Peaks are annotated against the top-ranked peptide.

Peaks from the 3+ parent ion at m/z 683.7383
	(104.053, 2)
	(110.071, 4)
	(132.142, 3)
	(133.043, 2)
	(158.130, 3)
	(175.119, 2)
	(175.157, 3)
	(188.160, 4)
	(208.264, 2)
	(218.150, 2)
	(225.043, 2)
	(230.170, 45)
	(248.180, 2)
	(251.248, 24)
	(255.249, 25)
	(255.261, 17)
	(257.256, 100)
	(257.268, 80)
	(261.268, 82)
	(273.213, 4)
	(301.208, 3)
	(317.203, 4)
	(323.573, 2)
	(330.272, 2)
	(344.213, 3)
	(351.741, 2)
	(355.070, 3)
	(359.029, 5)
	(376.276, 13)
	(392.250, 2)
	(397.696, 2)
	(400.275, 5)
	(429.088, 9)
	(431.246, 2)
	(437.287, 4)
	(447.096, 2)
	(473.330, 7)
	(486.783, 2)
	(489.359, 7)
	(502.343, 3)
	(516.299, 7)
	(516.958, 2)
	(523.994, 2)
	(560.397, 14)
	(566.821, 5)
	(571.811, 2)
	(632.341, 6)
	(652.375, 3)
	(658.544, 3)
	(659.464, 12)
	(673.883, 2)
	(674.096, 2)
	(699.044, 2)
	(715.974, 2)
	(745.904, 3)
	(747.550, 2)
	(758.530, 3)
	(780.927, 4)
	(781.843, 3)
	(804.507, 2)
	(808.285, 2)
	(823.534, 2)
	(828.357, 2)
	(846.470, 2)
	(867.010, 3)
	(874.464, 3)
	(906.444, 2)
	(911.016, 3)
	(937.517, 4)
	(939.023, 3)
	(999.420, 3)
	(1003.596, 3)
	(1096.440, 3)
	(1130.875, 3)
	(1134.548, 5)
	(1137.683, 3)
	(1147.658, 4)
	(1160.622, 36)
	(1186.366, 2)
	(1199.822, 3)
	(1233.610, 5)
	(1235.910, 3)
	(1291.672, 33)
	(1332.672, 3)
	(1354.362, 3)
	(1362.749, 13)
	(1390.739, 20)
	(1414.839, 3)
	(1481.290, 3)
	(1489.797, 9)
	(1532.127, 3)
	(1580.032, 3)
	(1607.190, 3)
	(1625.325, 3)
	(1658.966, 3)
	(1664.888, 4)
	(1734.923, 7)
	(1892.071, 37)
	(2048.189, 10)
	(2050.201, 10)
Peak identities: 104.053 M immonium | 230.170 whole tag | 317.203 b1 | 376.276 y1 | 431.246 b2 | 489.359 y2 | 516.299 b5^2 | 560.397 y3 | 571.811 b6-H2O^2 | 659.464 y4 | 758.530 y5 | 780.927 b10^2 | 867.010 y11^2 | 1147.658 y8 | 1160.622 b6 | 1291.672 b7 | 1362.749 a8 | 1390.739 b8 | 1489.797 b9
Best candidate: [TMT6plex]-SNNK[TMT6plex]EEMVVALK[TMT6plex] (confidence 0.99)
PTMs: a TMT 6/10/11-plex tag on the N-terminus, a TMT 6/10/11-plex tag on K4 and a TMT 6/10/11-plex tag on K12
Theoretical neutral mass: 2048.1908 Da
Precursor error: +1.1 ppm
Explained intensity: 28%
Backbone bonds with an ion: 10 of 11
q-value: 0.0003
Precursor neutral mass: 2048.193 Da
Order not fixed by the main ion series: N3-K4

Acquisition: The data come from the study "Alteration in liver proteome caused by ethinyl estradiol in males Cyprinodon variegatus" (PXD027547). Source organism: Cyprinodon variegatus. The sample: run type: fraction series; material: liver; sex: male; TMT mix: 5 ethinyl estradiol 100 ng/L pools and 5 solvent control (DMSO) pools; time: 7 days exposure. Proteolytic enzyme: trypsin. Acquisition was done on LTQ Orbitrap Elite.